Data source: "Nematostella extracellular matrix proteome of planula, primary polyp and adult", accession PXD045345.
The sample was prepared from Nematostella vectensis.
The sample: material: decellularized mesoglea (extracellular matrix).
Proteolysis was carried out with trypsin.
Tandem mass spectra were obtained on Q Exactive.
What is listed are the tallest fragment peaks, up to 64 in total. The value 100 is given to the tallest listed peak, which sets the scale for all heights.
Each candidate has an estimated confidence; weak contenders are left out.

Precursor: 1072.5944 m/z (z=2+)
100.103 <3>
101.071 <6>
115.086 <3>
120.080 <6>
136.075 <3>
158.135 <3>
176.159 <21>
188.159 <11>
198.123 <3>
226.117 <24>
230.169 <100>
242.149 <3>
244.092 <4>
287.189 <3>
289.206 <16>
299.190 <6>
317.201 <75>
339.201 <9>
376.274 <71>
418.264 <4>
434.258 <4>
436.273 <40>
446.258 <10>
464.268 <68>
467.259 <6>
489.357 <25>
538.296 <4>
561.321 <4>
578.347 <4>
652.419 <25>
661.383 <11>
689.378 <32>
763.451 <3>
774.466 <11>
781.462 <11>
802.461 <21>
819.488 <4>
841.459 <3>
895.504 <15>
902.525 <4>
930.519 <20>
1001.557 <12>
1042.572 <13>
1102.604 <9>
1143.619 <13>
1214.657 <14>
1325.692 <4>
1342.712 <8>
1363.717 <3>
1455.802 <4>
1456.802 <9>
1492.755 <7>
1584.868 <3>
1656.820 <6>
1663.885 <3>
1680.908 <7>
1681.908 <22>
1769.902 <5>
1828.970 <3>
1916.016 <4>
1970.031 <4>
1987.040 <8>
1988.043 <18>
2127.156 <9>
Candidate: (tmt)-SFPQLQATFNEYIK(tmt)
Estimated probability: 0.99
Calculated monoisotopic mass: 2143.1719 Da; Precursor error: +1.1 ppm; Share of listed intensity explained: 82%; Species: Nematostella vectensis; Measured neutral mass: 2143.174 Da; Residues whose order the peaks leave open: none
Annotated peaks:
| m/z | ion |
|---|---|
| 101.071 | Q immonium |
| 120.080 | F immonium |
| 136.075 | Y immonium |
| 198.123 | internal PQ-CO |
| 226.117 | internal PQ |
| 230.169 | tag ion |
| 242.149 | internal QL |
| 244.092 | internal NE |
| 289.206 | a1 |
| 317.201 | b1 |
| 339.201 | internal PQL |
| 376.274 | y1 |
| 436.273 | a2 |
| 446.258 | b2-H2O |
| 464.268 | b2 |
| 467.259 | internal PQLQ |
| 489.357 | y2 |
| 538.296 | internal PQLQA |
| 561.321 | b3 |
| 652.419 | y3 |
| 661.383 | a4 |
| 689.378 | b4 |
| 763.451 | y4-H2O |
| 774.466 | a5 |
| 781.462 | y4 |
| 802.461 | b5 |
| 895.504 | y5 |
| 902.525 | a6 |
| 930.519 | b6 |
| 1001.557 | b7 |
| 1042.572 | y6 |
| 1102.604 | b8 |
| 1143.619 | y7 |
| 1214.657 | y8 |
| 1325.692 | y9-NH3 |
| 1342.712 | y9 |
| 1363.717 | b10 |
| 1455.802 | y10 |
| 1492.755 | b11 |
| 1663.885 | y12-NH3 |
| 1680.908 | y12 |